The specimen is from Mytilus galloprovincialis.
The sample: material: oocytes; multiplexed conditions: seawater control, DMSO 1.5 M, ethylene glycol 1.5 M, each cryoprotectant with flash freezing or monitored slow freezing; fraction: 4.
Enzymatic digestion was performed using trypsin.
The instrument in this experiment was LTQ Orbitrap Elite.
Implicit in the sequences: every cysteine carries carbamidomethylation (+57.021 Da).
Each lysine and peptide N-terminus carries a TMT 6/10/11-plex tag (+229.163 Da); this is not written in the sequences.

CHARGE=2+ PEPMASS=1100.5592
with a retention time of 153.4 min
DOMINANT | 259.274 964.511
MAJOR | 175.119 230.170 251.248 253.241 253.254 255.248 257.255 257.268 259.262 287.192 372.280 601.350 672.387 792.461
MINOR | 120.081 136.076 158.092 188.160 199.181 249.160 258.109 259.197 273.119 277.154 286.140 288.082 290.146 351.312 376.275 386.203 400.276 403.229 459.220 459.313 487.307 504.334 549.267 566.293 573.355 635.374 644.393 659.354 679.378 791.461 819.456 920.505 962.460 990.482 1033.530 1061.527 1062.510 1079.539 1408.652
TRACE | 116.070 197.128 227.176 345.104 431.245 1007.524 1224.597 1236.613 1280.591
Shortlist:
- GISNAFTSGGN[+0.9840]GDLIYLDR, probability 0.99
Explained intensity: 57%; Bonds covered: 15 of 18; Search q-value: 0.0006; Species: Mytilus galloprovincialis; Measured neutral mass: 2199.104 Da
Peak labels: 120.081 immonium F, 136.076 immonium Y, 158.092 y1-NH3, 175.119 y1, 199.181 int LI-CO, 227.176 int LI, 230.170 intact tag, 249.160 int IY-CO, 259.197 a1, 273.119 y2-NH3, 277.154 int IY, 286.140 int GDL, 287.192 b1, 288.082 int N[+0.9840]GD, 290.146 y2, 345.104 int GN[+0.9840]GD, 372.280 a2, 386.203 y3-NH3, 400.276 b2, 403.229 y3, 459.313 a3, 487.307 b3, 549.267 y4-NH3, 566.293 y4, 573.355 a4, 601.350 b4, 644.393 a5, 672.387 b5, 679.378 y5, 791.461 a6, 792.461 y6, 819.456 b6, 920.505 b7, 964.511 y8, 1061.527 y9-H2O, 1062.510 y9-NH3, 1079.539 y9, 1236.613 b11, 1408.652 b13